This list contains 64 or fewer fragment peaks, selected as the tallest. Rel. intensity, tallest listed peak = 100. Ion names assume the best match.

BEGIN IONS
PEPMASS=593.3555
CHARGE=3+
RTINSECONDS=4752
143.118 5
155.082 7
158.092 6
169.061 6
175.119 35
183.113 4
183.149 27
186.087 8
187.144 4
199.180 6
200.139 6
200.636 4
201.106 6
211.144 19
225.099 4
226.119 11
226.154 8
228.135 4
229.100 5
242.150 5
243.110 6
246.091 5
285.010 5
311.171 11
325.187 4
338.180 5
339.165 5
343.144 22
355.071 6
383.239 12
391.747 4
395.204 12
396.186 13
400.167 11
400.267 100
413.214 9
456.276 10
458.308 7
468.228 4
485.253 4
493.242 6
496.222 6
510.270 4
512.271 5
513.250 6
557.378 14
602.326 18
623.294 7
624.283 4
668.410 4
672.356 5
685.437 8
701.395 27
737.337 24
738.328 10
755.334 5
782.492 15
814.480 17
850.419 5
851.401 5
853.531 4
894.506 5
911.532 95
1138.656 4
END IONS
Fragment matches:
- 175.119: y1 +R
- 458.308: y4 +VLA
- 557.378: y5 +V
- 685.437: y6 +Q
- 782.492: y7 +P
- 391.747: y7^2
- 853.531: y8 +A
- 242.150: b2 +LQ
- 158.092: y1-17
- 668.410: y6-17
- 383.239: y7-17^2
Match: LQAEKELLAPQVVLAR 0.90
Modified residues: none | Molecular formula: C80H140N22O23 | Calculated mass: 1777.0462 Da | Precursor mass error: -0.8 ppm | Intensity explained: 16% | Observed mass: 1777.045 Da

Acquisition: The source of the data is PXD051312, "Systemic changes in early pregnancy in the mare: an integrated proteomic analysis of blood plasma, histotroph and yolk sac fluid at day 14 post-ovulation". Sample origin: Equus caballus. The proteins underwent trypsin digestion. Peptides were fragmented with HCD.